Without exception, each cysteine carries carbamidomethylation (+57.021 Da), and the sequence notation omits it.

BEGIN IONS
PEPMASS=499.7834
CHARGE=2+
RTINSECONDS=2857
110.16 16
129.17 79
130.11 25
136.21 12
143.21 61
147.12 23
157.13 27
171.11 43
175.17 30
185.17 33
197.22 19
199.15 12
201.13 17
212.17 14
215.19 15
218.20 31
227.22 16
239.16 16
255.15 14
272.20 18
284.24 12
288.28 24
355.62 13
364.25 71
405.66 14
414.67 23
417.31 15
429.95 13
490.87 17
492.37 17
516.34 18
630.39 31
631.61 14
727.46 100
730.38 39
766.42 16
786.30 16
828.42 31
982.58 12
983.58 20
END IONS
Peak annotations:
- y1 +R, 175.17
- y2 +L, 288.28
- y3 +E, 417.31
- y4 +V, 516.34
- y5 +N, 630.39
- y6 +P, 727.46
- y6++, 364.25
- y7 +T, 828.42
- y7++, 414.67
- b2 +GI, 171.11
- b3 +T, 272.20
- y1-H2O, 157.13
- b3-NH3, 255.15
- a2, 143.21
- p-H2O++, 490.87
Possible identities:
1. GITPNVELR, near certain
Mods: none | Molecular formula: C43H75N13O14 | Mass error: -3.4 ppm | Share of listed intensity explained: 50% | Backbone bonds with an ion: 7 of 8 | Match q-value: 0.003 | Precursor neutral mass: 997.552 Da | Order not shown by the fragments: G1-I2

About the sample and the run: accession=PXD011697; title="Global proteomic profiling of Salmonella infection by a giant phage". Sample organism: Salmonella phage SPN3US. Sample details: material: cells; medium: M9CA medium with glucose. Protein cleavage by trypsin. Spectra from Orbitrap Fusion Lumos. Low-resolution MS/MS; allow 0.5 m/z on fragment masses.